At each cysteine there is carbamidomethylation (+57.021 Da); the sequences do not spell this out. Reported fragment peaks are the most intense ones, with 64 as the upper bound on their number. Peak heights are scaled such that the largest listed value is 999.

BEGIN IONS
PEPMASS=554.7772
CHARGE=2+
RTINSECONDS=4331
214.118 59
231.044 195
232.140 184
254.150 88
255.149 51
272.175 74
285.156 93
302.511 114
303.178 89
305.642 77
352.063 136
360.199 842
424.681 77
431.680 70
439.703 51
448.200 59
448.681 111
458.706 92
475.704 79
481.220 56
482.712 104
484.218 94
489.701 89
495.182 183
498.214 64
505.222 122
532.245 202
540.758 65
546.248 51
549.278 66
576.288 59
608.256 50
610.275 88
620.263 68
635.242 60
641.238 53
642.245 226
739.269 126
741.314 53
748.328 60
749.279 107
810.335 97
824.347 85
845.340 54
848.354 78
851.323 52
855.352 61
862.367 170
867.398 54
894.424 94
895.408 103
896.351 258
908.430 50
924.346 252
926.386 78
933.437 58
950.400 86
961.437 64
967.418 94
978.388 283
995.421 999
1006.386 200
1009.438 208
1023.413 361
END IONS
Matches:
1) ISMLDYNPR (confidence 0.55)
2) anything else (confidence 0.45)
Measured neutral mass: 1107.540 Da
Fragment assignments: 255.15 (y2-NH3); 272.18 (y2); 532.25 (y4-NH3); 549.28 (y4); 908.43 (y7)

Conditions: Sample species: Homo sapiens. Experimental condition: method: label-free LC-MS/MS, Q Exactive HF-X. The proteins had been digested by trypsin. Fragmented by HCD.